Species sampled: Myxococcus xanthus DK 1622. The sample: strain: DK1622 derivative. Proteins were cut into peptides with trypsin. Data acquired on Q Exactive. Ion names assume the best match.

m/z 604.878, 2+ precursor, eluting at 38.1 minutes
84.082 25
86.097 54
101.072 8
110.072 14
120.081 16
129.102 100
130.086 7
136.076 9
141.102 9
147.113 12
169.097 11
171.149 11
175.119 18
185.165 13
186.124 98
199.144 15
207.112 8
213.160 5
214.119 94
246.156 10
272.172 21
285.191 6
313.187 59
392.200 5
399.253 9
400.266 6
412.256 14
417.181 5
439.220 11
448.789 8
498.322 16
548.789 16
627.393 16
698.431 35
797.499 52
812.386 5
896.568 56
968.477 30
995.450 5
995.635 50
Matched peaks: 175.119 (y1), 272.172 (y2), 400.266 (y3), 627.393 (y5), 698.431 (y6), 797.499 (y7), 399.253 (y7(2+)), 896.568 (y8), 448.789 (y8(2+)), 995.635 (y9), 498.322 (y9(2+)), 214.119 (b2), 313.187 (b3), 412.256 (b4), 186.124 (a2), 285.191 (a3), 171.149 (int VV-CO), 199.144 (int VV), 84.082 (imm K-NH3), 86.097 (imm L/I)
Rank 1: NVVVVANLKPR [99%]
Chemical formula: C54H97N17O14
Calculated mass: 1207.7401 Da
Bonds covered: 8 of 10
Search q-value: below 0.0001
From protein: Methionine--tRNA ligase (metG, Q1D8K2)
Residues: 657-667
Organism: Myxococcus xanthus
Neutral mass: 1207.741 Da